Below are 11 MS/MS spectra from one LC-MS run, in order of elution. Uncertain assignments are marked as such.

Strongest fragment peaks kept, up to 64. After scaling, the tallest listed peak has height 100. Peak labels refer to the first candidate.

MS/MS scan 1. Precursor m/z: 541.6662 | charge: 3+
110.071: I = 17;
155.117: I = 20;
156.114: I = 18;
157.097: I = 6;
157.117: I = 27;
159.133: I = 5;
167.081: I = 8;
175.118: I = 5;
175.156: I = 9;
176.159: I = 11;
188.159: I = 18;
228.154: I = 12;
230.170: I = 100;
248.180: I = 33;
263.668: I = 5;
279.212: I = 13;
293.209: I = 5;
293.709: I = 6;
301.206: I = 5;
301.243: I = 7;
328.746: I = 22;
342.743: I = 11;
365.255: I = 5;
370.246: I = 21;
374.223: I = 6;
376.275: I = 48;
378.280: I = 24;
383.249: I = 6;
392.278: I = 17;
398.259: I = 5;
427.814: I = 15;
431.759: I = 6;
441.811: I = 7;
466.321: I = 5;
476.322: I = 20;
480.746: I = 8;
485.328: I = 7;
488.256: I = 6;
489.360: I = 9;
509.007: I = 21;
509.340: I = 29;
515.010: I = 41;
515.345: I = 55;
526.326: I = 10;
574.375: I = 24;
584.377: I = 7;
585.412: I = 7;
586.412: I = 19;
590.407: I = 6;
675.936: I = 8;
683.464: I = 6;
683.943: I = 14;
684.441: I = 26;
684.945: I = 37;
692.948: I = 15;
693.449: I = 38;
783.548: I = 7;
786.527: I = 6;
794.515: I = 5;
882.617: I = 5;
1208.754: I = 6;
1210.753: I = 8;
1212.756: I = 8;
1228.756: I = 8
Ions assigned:
376.275: y1
574.375: y3
466.321: y4^2
476.322: b5-H3PO4^2
301.243: a1
509.007: precursor-H3PO4^3
230.170: whole tag
509.340: precursor-H3PO4^3 13C
Best hit: (+229.16)-VPVS(+79.97)K(+229.16)TPK(+229.16)
Confidence in the match: 45%

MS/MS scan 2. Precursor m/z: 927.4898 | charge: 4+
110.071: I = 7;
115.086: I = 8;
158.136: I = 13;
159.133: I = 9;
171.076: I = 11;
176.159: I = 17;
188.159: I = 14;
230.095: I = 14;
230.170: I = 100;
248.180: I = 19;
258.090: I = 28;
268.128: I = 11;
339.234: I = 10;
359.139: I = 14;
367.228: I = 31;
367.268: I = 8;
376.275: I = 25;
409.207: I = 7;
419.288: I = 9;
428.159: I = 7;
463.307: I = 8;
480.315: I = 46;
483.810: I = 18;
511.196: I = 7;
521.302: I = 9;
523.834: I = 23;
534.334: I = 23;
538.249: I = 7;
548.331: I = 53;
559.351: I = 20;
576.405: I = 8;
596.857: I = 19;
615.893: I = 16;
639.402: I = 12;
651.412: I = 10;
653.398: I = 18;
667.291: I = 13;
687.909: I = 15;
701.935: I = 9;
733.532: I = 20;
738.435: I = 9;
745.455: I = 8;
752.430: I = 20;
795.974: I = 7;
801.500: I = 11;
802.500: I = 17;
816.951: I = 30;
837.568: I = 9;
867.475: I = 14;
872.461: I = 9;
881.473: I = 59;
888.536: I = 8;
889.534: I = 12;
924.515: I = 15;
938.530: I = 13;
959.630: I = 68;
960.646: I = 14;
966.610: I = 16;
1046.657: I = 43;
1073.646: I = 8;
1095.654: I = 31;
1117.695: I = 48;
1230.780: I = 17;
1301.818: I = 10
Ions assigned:
376.275: y1
733.532: y2
367.268: y2^2
959.630: y4
1046.657: y5
523.834: y5^2
1117.695: y6
559.351: y6^2
1230.780: y7
615.893: y7^2
1301.818: y8
651.412: y8^2
701.935: y9^2
745.455: y10^2
795.974: y11^2
924.515: y13^2
367.228: b1
480.315: b2
837.568: b3
419.288: b3^2
966.610: b4
483.810: b4^2
1095.654: b5
548.331: b5^2
596.857: b6^2
653.398: b7^2
867.475: y12-NH3^2
687.909: b8-H3PO4^2
752.430: b9-H3PO4^2
816.951: b10-H3PO4^2
881.473: b11-H3PO4^2
339.234: a1
230.095: internal PC(+57.02)-CO
258.090: internal PC(+57.02)
359.139: internal PC(+57.02)T
110.071: Imm-H
230.170: whole tag
Best hit: (+229.16)-HIK(+229.16)EEPLS(+79.97)EEEPC(+57.02)TSTAIASPEK(+229.16)K(+229.16)
Confidence in the match: 99%
Formula: C147[13C]16H269N34[15N]4O54PS; Cleavages seen: 18 of 23

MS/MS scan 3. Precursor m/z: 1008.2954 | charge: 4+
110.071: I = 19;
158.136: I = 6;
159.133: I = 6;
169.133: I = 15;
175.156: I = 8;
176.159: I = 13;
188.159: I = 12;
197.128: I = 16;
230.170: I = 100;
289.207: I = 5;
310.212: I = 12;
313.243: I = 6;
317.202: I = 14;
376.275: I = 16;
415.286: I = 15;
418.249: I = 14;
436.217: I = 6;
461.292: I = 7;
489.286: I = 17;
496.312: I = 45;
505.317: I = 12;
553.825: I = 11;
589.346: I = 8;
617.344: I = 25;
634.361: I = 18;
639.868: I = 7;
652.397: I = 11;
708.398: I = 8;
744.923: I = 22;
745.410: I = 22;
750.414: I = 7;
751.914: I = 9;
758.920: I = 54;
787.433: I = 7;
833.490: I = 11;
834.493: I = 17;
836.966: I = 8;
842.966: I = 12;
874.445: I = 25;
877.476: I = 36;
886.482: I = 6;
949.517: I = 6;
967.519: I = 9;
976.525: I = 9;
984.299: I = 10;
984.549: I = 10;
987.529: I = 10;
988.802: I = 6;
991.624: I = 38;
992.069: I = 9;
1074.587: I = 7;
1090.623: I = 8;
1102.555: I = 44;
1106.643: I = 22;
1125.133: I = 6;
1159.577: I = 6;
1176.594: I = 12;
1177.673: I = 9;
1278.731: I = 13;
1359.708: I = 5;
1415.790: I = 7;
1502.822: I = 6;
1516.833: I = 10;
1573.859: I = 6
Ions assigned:
376.275: y1
505.317: y2
634.361: y3
991.624: y4
496.312: y4^2
317.202: b1
418.249: b2
489.286: b3
617.344: b4
745.410: b5
874.445: b6
987.529: b7
1102.555: b8
1159.577: b9
1516.833: b10
758.920: b10^2
842.966: b12^2
750.414: b10-NH3^2
877.476: b13-H3PO4^2
976.525: b15-H3PO4^2
1074.587: b17-H3PO4^2
289.207: a1
461.292: a3
589.346: a4
169.133: internal PV-CO
197.128: internal PV
310.212: internal PVI
415.286: internal GK(+229.16)
110.071: Imm-H
230.170: whole tag
Best hit: (+229.16)-STAQQELDGK(+229.16)PAS(+79.97)PTPVIVASHTANK(+229.16)EEK(+229.16)
Confidence in the match: 65%
Competing matches: (+229.16)-STAQQELDGK(+229.16)PASPT(+79.97)PVIVASHTANK(+229.16)EEK(+229.16) [35%]
The peaks do not settle the modification site.

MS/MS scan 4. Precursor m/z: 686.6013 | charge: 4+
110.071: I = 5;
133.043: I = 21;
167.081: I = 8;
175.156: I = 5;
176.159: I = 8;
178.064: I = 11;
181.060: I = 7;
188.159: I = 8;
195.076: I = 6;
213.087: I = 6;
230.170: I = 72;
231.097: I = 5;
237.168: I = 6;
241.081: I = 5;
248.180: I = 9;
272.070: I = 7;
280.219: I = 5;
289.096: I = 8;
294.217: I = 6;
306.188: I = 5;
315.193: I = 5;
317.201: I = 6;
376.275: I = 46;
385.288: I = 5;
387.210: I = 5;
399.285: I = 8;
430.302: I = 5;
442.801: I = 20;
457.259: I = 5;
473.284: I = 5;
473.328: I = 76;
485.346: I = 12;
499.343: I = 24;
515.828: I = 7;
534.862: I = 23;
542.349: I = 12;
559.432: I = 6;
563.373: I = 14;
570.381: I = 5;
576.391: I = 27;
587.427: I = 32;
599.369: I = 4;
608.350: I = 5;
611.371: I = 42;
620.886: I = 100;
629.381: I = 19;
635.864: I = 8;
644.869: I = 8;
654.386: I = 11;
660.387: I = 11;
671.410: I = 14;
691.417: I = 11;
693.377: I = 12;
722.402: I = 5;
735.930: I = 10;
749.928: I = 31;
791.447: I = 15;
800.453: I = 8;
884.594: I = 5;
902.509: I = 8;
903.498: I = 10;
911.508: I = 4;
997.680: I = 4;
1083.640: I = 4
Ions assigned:
376.275: y1
473.328: y2
237.168: y2^2
587.427: b1
294.217: b1^2
399.285: b3^2
884.594: b4
442.801: b4^2
997.680: b5
499.343: b5^2
534.862: b6^2
563.373: b7^2
620.886: b8^2
749.928: b10^2
800.453: b11^2
542.349: y3-H3PO4
629.381: y4-H3PO4
315.193: y4-H3PO4^2
791.447: b11-H2O^2
559.432: a1
213.087: internal ET-H2O
231.097: internal ET
289.096: internal C(+57.02)Q
133.043: Imm-C(cam)
230.170: whole tag
Best hit: (+229.16)-K(+229.16)PLSLAGDEETEC(+57.02)QSS(+79.97)PK(+229.16)
Confidence in the match: 95%
Formula: C105[13C]12H195N25[15N]3O42PS; Cleavages seen: 11 of 17

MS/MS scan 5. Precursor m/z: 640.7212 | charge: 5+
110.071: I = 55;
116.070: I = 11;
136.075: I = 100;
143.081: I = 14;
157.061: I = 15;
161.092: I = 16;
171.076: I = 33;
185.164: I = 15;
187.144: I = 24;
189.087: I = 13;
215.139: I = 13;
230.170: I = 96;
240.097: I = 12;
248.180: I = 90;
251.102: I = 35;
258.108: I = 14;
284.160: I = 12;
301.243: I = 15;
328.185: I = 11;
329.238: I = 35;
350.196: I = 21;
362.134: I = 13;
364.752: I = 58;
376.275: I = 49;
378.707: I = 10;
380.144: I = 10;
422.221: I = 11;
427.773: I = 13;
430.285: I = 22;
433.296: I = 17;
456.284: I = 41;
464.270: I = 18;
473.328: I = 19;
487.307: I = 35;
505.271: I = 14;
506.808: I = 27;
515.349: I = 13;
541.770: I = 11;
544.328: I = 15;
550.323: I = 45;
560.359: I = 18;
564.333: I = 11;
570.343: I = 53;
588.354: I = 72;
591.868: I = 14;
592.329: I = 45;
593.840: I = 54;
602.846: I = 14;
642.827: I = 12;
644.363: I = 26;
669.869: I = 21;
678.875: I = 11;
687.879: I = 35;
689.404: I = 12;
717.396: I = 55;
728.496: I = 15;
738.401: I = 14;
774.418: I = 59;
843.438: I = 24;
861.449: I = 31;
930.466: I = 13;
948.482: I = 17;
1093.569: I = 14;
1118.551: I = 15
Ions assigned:
376.275: y1
728.496: y4
364.752: y4^2
505.271: y7^2
642.827: y10^2
329.238: b1
430.285: b2
487.307: b3
588.354: b4
717.396: b5
774.418: b6
861.449: b7
948.482: b8
515.349: y2-NH3
427.773: y6-H3PO4^2
456.284: y7-H3PO4^2
506.808: y8-H3PO4^2
550.323: y9-H3PO4^2
593.840: y10-H3PO4^2
644.363: y11-H3PO4^2
687.879: y12-H3PO4^2
738.401: y13-H3PO4^2
570.343: b4-H2O
843.438: b7-H2O
930.466: b8-H2O
1118.551: b10-H2O
301.243: a1
560.359: a4
689.404: a5
161.092: internal ST-CO
171.076: internal ST-H2O
187.144: internal TL-CO
189.087: internal ST
215.139: internal TL
328.185: internal LVD
362.134: internal DYT-H2O
380.144: internal DYT
136.075: Imm-Y
230.170: whole tag
Best hit: (+229.16)-VTGTEGSSSTLVDYTSTSSTGGS(+79.97)PVRK(+229.16)
Confidence in the match: 99%
Formula: C125[13C]8H222N33[15N]2O53P; Cleavages seen: 12 of 26; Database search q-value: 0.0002

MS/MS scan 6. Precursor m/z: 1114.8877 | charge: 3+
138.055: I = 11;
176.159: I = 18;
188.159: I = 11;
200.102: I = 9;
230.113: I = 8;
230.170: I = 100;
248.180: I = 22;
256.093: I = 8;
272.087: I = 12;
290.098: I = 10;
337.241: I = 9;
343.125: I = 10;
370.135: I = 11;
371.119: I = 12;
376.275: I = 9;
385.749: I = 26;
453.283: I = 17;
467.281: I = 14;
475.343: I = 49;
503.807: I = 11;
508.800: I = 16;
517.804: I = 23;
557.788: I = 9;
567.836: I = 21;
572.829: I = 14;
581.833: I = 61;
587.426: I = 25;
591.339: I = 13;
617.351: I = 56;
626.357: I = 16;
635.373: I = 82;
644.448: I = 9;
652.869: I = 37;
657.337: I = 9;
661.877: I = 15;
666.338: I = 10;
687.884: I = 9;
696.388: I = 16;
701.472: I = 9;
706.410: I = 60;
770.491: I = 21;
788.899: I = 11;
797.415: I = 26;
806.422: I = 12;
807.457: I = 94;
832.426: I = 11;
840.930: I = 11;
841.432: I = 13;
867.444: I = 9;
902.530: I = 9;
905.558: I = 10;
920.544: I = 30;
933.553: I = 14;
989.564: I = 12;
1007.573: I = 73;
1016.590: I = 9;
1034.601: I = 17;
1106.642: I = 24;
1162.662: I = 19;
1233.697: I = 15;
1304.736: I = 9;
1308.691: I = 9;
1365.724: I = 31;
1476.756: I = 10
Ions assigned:
475.343: y2
635.373: y3
706.410: y4
807.457: y5
920.544: y6
1007.573: y7
1106.642: y8
1308.691: y10
1365.724: y11
587.426: b1
644.448: b2
701.472: b3
666.338: b8^2
902.530: y6-H2O
989.564: y7-H2O
1476.756: y12-NH3
770.491: b4-H3PO4
385.749: b4-H3PO4^2
933.553: b5-H3PO4
467.281: b5-H3PO4^2
1034.601: b6-H3PO4
517.804: b6-H3PO4^2
557.788: b6-H2O^2
1162.662: b7-H3PO4
581.833: b7-H3PO4^2
1233.697: b8-H3PO4
617.351: b8-H3PO4^2
657.337: b8-H2O^2
1304.736: b9-H3PO4
652.869: b9-H3PO4^2
696.388: b10-H3PO4^2
797.415: b12-H3PO4^2
840.930: b13-H3PO4^2
200.102: internal QA
230.113: internal TQ
272.087: internal SSD-H2O
290.098: internal SSD
230.170: whole tag
841.432: b13-H3PO4^2 13C
Best hit: (+229.16)-K(+229.16)GGS(+79.97)YTQAASSDSAQGSDVSLTAC(+57.02)K(+229.16)V
Confidence in the match: 99%
Formula: C128[13C]12H232N34[15N]3O52PS; Cleavages seen: 13 of 25

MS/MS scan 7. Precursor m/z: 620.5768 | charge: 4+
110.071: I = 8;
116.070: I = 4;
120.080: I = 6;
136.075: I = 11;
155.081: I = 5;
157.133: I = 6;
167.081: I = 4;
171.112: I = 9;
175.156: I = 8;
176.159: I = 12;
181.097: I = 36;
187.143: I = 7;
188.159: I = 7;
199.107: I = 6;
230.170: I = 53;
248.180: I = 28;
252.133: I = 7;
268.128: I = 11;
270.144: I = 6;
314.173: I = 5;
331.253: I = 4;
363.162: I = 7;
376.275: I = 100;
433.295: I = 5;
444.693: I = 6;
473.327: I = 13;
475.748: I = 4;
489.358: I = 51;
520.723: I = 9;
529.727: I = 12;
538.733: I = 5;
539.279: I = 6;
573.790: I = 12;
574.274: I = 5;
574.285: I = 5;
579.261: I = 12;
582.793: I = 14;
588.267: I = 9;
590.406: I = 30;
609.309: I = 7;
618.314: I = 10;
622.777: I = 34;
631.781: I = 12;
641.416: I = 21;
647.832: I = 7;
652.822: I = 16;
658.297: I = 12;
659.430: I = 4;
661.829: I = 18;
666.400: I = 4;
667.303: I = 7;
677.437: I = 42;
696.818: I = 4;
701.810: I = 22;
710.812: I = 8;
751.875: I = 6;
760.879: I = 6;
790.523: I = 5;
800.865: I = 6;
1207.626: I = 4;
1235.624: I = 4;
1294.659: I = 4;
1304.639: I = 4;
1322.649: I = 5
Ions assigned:
376.275: y1
489.358: y2
590.406: y3
677.437: y4
790.523: y5
363.162: b4^2
444.693: b5^2
538.733: b7^2
588.267: b8^2
631.781: b9^2
667.303: b10^2
710.812: b11^2
659.430: y4-H2O
314.173: b4-H3PO4^2
529.727: b7-H2O^2
539.279: b8-H3PO4^2
579.261: b8-H2O^2
582.793: b9-H3PO4^2
622.777: b9-H2O^2
1235.624: b10-H3PO4
618.314: b10-H3PO4^2
658.297: b10-H2O^2
1322.649: b11-H3PO4
661.829: b11-H3PO4^2
701.810: b11-H2O^2
760.879: b13-H3PO4^2
800.865: b13-H2O^2
171.112: internal PT-CO
181.097: internal PT-H2O
199.107: internal PT
252.133: internal PTA-H2O
270.144: internal PTA
136.075: Imm-Y
230.170: whole tag
Best hit: (+229.16)-S(+79.97)GRDYSTVSASPTALSTLK(+229.16)
Confidence in the match: 98%
Formula: C98[13C]8H178N25[15N]2O38P; Cleavages seen: 12 of 18; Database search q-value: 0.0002

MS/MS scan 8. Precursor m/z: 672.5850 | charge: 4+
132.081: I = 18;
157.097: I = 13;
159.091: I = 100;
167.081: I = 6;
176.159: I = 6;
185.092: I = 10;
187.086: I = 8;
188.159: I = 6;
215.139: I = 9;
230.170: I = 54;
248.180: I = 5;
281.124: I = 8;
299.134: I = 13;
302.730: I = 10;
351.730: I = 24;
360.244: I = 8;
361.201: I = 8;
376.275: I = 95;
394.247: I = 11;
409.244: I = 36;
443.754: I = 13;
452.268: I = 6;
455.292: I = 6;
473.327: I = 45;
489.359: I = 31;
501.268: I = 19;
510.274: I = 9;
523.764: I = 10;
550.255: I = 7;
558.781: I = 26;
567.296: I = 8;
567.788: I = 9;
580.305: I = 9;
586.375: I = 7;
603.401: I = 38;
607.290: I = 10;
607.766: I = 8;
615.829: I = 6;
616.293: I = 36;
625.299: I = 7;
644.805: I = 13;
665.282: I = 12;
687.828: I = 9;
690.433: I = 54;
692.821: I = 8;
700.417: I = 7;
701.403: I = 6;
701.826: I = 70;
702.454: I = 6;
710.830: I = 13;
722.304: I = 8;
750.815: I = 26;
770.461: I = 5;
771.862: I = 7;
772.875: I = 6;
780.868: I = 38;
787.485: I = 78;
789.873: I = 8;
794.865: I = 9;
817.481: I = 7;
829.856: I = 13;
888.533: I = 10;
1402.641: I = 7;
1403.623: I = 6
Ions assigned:
376.275: y1
489.359: y2
603.401: y3
690.433: y4
787.485: y5
394.247: y5^2
888.533: y6
702.454: b2
351.730: b2^2
817.481: b3
409.244: b3^2
550.255: b5^2
607.766: b6^2
665.282: b7^2
722.304: b9^2
750.815: b10^2
586.375: y3-NH3
770.461: y5-NH3
443.754: b4-H3PO4^2
501.268: b5-H3PO4^2
558.781: b6-H3PO4^2
616.293: b7-H3PO4^2
644.805: b8-H3PO4^2
1402.641: b10-H3PO4
701.826: b10-H3PO4^2
794.865: b11-H3PO4^2
157.097: internal PS-CO
167.081: internal PS-H2O
185.092: internal PS
215.139: internal IT
281.124: internal PSN-H2O
299.134: internal PSN
159.091: Imm-W
230.170: whole tag
Best hit: (+229.16)-K(+229.16)DDS(+79.97)DDDGGGWITPSNIK(+229.16)
Confidence in the match: 99%
Formula: C104[13C]12H183N25[15N]3O42P; Cleavages seen: 13 of 17

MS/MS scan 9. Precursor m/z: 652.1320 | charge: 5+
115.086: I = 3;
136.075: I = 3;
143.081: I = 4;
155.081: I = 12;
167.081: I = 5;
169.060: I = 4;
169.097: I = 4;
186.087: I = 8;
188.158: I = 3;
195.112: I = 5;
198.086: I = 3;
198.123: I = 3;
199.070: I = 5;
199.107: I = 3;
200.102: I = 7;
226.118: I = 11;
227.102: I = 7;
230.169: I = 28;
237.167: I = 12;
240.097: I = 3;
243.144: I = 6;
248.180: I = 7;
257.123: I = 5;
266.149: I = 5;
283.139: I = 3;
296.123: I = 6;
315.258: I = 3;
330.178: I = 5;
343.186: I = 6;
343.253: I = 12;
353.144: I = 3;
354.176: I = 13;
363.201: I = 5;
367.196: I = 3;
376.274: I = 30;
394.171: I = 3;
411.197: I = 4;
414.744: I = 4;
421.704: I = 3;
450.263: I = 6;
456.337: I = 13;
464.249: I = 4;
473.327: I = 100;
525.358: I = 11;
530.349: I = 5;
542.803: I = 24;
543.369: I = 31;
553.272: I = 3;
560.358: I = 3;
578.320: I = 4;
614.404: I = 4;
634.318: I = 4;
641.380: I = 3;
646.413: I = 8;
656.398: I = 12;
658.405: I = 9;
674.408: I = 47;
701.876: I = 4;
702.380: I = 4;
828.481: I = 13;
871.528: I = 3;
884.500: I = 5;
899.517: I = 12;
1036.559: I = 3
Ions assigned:
376.274: y1
473.327: y2
237.167: y2^2
658.405: y4
884.500: y6
343.253: b1
456.337: b2
543.369: b3
674.408: b4
828.481: b6
899.517: b7
641.380: y4-NH3
525.358: b3-H2O
656.398: b4-H2O
315.258: a1
646.413: a4
871.528: a7
115.086: internal AA-CO
143.081: internal AA
155.081: internal PG
169.097: internal PA
186.087: internal QG
195.112: internal PP
198.123: internal QP-CO
199.107: internal EP-CO
200.102: internal AQ
226.118: internal QP
227.102: internal EP
257.123: internal GAQ
266.149: internal PPA
283.139: internal GQP
354.176: internal PGAQ
363.201: internal PPPA
367.196: internal PPAT
411.197: internal PGAQG
464.249: internal PPPAT
230.169: whole tag
Best hit: (+229.16)-LLSMPGAQGAAAAGSEPPPATTS(+79.97)PEGQPK(+229.16)
Confidence in the match: 50%
Competing matches: (+229.16)-LLSMPGAQGAAAAGS(+79.97)EPPPATTSPEGQPK(+229.16) [15%]; (+229.16)-LLSMPGAQGAAAAGSEPPPAT(+79.97)TSPEGQPK(+229.16) [15%]; (+229.16)-LLSMPGAQGAAAAGSEPPPATT(+79.97)SPEGQPK(+229.16) [15%]
The peaks do not settle the modification site.

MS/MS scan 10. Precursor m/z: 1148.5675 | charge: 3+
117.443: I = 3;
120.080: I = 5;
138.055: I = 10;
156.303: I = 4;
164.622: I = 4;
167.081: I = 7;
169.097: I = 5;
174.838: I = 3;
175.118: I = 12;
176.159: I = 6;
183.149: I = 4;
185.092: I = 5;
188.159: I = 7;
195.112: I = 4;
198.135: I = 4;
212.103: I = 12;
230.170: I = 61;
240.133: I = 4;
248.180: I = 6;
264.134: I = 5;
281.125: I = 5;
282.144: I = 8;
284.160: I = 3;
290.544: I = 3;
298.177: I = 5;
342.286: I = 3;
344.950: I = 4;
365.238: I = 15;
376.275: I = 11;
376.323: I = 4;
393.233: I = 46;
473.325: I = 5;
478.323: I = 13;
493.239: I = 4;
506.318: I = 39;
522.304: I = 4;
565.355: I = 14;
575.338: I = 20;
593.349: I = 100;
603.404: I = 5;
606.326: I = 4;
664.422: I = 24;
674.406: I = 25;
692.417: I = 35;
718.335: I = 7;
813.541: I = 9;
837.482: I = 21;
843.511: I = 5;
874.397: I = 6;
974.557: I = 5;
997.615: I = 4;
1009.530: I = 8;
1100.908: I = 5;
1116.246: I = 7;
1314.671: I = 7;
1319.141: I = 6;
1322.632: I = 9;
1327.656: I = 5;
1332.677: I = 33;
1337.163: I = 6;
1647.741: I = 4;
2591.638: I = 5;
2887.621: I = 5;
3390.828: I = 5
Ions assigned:
175.118: y1
522.304: y4
837.482: y7
1009.530: y9
1332.677: y12
393.233: b1
506.318: b2
593.349: b3
692.417: b4
1314.671: y12-H2O
1327.656: y25-H3PO4^2
575.338: b3-H2O
674.406: b4-H2O
365.238: a1
478.323: a2
565.355: a3
664.422: a4
167.081: internal PS-H2O
185.092: internal PS
195.112: internal PP
212.103: internal PN
264.134: internal PPS-H2O
282.144: internal PPS
284.160: internal SVP
493.239: internal PPSPN
606.326: internal PPSPNI
120.080: Imm-F
230.170: whole tag
Best hit: (+229.16)-YLSVPPSPNISTSESRS(+79.97)PPEGDTTLFLSR
Confidence in the match: 50%
Competing matches: (+229.16)-YLSVPPS(+79.97)PNISTSESRSPPEGDTTLFLSR [30%]
The peaks do not settle the modification site.

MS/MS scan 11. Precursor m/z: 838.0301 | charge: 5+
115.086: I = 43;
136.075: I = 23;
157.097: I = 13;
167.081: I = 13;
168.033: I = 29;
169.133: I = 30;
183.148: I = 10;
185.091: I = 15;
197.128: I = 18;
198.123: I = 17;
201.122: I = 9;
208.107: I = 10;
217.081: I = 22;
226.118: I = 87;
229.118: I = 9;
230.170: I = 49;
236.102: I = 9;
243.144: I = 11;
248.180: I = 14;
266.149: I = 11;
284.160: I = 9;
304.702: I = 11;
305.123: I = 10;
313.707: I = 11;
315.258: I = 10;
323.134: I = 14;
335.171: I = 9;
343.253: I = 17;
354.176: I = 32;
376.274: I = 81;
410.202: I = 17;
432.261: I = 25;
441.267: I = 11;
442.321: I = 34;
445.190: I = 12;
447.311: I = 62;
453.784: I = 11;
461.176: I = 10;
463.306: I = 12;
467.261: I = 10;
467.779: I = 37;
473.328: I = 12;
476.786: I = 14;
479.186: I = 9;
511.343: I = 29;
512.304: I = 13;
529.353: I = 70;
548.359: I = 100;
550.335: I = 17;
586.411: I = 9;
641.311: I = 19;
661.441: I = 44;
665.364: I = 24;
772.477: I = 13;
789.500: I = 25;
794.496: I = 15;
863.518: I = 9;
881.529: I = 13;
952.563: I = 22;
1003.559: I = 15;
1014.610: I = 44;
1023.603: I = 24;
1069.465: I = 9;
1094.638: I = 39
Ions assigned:
376.274: y1
447.311: y2
548.359: y3
661.441: y4
789.500: y5
1014.610: y7
343.253: b1
442.321: b2
529.353: b3
794.496: b6
881.529: b7
952.563: b8
1023.603: b9
1094.638: b10
772.477: y5-NH3
511.343: b3-H2O
863.518: b7-H2O
315.258: a1
157.097: internal SP-CO
167.081: internal SP-H2O
169.133: internal PV-CO
185.091: internal SP
197.128: internal PV
198.123: internal PQ-CO
201.122: internal LS
217.081: internal SE
226.118: internal PQ
229.118: internal LD
266.149: internal PPA
284.160: internal VSP
354.176: internal PQQ
410.202: internal PSPQ
445.190: internal SELD
467.261: internal PQQL
641.311: internal PVSELD
230.170: whole tag
Best hit: (+229.16)-LVSPPASAAASS(+79.97)PSSSPSPQPVSELDLSSEPQQLTAK(+229.16)
Confidence in the match: 30%
Competing matches: (+229.16)-LVSPPASAAASSPSSS(+79.97)PSPQPVSELDLSSEPQQLTAK(+229.16) [15%]; (+229.16)-LVSPPASAAASSPSSSPS(+79.97)PQPVSELDLSSEPQQLTAK(+229.16) [15%]; (+229.16)-LVSPPASAAASSPSSSPSPQPVSELDLSS(+79.97)EPQQLTAK(+229.16) [5%]
The peaks do not settle the modification site.

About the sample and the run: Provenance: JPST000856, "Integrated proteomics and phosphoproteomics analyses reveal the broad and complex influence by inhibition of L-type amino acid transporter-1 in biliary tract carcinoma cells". Material from Homo sapiens was analysed. The sample: strain: KKU-213; material: biliary tract cancer cells; extract: IMAC phosphopeptide enrichment. Protein digestion was performed with trypsin. These spectra were measured on Q Exactive.